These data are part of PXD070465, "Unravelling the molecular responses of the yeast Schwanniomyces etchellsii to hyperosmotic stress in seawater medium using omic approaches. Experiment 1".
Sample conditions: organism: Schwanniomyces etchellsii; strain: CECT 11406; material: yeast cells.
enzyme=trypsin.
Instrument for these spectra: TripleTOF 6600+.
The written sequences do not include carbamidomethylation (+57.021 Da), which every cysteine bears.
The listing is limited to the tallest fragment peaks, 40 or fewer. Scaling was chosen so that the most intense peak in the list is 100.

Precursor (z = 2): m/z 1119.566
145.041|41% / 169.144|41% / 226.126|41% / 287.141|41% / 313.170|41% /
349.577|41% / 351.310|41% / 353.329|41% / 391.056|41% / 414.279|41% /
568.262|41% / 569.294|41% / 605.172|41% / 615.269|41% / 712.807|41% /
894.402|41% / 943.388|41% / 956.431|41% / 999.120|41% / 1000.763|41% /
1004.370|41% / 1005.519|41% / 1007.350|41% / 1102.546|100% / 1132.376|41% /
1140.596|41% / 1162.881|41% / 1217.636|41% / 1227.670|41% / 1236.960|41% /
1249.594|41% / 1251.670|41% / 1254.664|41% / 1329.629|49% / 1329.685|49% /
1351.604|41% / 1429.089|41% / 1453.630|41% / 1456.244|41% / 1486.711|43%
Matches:
- DIPQNPLMLNPQPEFIESR | 60%
- something else | 40%
Neutral mass: 2237.117 Da
Peak assignments: 1005.52 y8, 1102.55 y9, 1329.69 y11, 568.26 b5